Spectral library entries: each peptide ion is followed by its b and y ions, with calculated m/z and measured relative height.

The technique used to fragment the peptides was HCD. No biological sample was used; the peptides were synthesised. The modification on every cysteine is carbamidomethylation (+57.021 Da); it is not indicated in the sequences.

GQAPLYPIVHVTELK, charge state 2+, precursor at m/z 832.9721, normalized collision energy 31
147.11 ... 43 <y1>
186.09 ... 391 <b2>
257.12 ... 172 <b3>
260.20 ... 82 <y2>
354.18 ... 26 <b4>
467.26 ... 47 <b5>
469.79 ... 13 <y8 2+>
490.29 ... 72 <y4>
518.31 ... 73 <y9 2+>
589.36 ... 43 <y5>
599.85 ... 148 <y10 2+>
630.32 ... 84 <b6>
704.91 ... 213 <y12 2+>
726.41 ... 164 <y6>
740.43 ... 49 <y13 2+>
825.48 ... 108 <y7>
938.57 ... 51 <y8>
939.53 ... 29 <b9>
1035.62 ... 1000 <y9>
1198.68 ... 200 <y10>
1311.77 ... 57 <y11>
1408.82 ... 215 <y12>
1479.86 ... 32 <y13>

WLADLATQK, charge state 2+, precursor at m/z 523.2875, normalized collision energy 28
147.11 ... 65 <y1>
275.17 ... 31 <y2>
300.17 ... 253 <b2>
371.21 ... 35 <b3>
376.22 ... 93 <y3>
447.26 ... 130 <y4>
486.23 ... 24 <b4>
560.34 ... 119 <y5>
599.32 ... 14 <b5>
670.36 ... 12 <b6>
675.37 ... 169 <y6>
746.40 ... 1000 <y7>
859.49 ... 227 <y8>

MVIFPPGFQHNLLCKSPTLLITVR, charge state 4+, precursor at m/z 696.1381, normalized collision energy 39
175.12 ... 435 <y1>
231.12 ... 1000 <b2>
274.19 ... 71 <y2>
344.20 ... 245 <b3>
375.24 ... 162 <y3>
488.32 ... 224 <y4>
601.40 ... 216 <y5>
691.36 ... 78 <b12 2+>
714.49 ... 146 <y6>
764.43 ... 69 <y20 3+>
815.53 ... 138 <y7>
912.59 ... 966 <y8>
999.62 ... 576 <y9>
1097.61 ... 144 <y19 2+>
1127.71 ... 125 <y10>
1287.75 ... 143 <y11>
1400.83 ... 131 <y12>